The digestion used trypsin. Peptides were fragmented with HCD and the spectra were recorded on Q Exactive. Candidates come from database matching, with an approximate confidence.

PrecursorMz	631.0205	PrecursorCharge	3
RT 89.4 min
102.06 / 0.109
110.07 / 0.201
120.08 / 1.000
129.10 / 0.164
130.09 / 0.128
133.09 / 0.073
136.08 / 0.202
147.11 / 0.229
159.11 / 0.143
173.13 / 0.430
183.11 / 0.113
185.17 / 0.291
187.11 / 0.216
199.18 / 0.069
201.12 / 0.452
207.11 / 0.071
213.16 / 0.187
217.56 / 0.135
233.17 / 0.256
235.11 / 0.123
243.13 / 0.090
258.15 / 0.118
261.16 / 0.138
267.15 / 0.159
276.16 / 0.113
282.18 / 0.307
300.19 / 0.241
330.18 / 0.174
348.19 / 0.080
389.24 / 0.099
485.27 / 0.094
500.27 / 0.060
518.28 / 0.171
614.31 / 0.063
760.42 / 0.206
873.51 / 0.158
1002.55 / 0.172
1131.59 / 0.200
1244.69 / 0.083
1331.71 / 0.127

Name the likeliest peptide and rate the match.
ISVIFSLEELK[+114.0429]EIEK (prob. 99%)

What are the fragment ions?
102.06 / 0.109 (E immonium)
110.07 / 0.201 (none)
120.08 / 1.000 (F immonium)
129.10 / 0.164 (y1-H2O)
130.09 / 0.128 (y1-NH3)
133.09 / 0.073 (none)
136.08 / 0.202 (none)
147.11 / 0.229 (y1)
159.11 / 0.143 (internal-SV-CO)
173.13 / 0.430 (a2)
183.11 / 0.113 (b2-H2O)
185.17 / 0.291 (internal-VI-CO)
187.11 / 0.216 (internal-SV)
199.18 / 0.069 (none)
201.12 / 0.452 (b2)
207.11 / 0.071 (internal-FS-CO)
213.16 / 0.187 (internal-VI)
217.56 / 0.135 (none)
233.17 / 0.256 (internal-IF-CO)
235.11 / 0.123 (internal-FS)
243.13 / 0.090 (internal-LE)
258.15 / 0.118 (y2-H2O)
261.16 / 0.138 (internal-IF)
267.15 / 0.159 (none)
276.16 / 0.113 (y2)
282.18 / 0.307 (b3-H2O)
300.19 / 0.241 (b3)
330.18 / 0.174 (internal-IFS-H2O)
348.19 / 0.080 (internal-IFS)
389.24 / 0.099 (y3)
485.27 / 0.094 (internal-ELK[+114.0429])
500.27 / 0.060 (y4-H2O)
518.28 / 0.171 (y4)
614.31 / 0.063 (internal-EELK[+114.0429])
760.42 / 0.206 (y5)
873.51 / 0.158 (y6)
1002.55 / 0.172 (y7)
1131.59 / 0.200 (y8)
1244.69 / 0.083 (y9)
1331.71 / 0.127 (y10)

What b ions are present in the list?
b2 and b3.

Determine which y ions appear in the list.
y1, y2, y3, y4, y5, y6, y7, y8, y9 and y10.

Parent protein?
Gamma-tubulin complex component 6 (TUBGCP6, Q96RT7), residues 624 to 638.

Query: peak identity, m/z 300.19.
m/z 300.19 is identified as b3, representing the first 3 residues (ISV), charge 1+.